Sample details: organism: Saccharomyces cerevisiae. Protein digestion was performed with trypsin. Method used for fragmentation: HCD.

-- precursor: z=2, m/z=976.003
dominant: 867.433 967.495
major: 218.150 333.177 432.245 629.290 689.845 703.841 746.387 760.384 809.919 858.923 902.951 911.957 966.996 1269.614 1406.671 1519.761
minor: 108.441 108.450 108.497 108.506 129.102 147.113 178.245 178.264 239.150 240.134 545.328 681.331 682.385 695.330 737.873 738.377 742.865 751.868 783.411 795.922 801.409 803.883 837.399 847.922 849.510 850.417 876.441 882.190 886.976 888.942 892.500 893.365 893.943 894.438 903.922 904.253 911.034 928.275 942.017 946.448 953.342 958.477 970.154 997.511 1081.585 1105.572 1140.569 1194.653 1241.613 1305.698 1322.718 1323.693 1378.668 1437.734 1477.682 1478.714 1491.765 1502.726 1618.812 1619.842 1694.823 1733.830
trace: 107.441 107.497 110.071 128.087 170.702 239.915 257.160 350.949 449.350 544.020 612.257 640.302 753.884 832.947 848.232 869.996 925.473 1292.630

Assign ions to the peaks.
  147.113 y1
  218.150 y2
  333.177 y3
  432.245 y4
  545.328 y5
  682.385 y6
  925.473 y8
  1081.585 y9
  1194.653 y10
  1322.718 y11
  1437.734 y12
  783.411 y13^2+
  1694.823 y14
  847.922 y14^2+
  911.957 y15^2+
  257.160 b2
  629.290 b5
  1140.569 b9
  1269.614 b10
  1406.671 b11
  703.841 b11^2+
  1519.761 b12
  760.384 b12^2+
  1618.812 b13
  809.919 b13^2+
  1733.830 b14
  867.433 b14^2+
  902.951 b15^2+
  129.102 y1-18
  1305.698 y11-17
  239.150 b2-18
  240.134 b2-17
  612.257 b5-17
  695.330 b11-17^2+
  1502.726 b12-17
  751.868 b12-17^2+
  801.409 b13-17^2+
  858.923 b14-17^2+
  893.943 b15-18^2+
  894.438 b15-17^2+
  1491.765 a12
  966.996 precursor-18^2+
  967.495 precursor-17^2+
  110.071 immonium H

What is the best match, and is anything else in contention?
KQEQDQIRNEHIVDAK
Reliability: 99%
Other candidates: -

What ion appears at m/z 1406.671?
At m/z 1406.671 the ion is b11, which denotes the first 11 residues (KQEQDQIRNEH), charge 1+.

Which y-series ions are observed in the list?
y1, y2, y3, y4, y5, y6, y8, y9, y10, y11, y12, y13, y14 and y15.

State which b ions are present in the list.
b2, b5, b9, b10, b11, b12, b13, b14 and b15.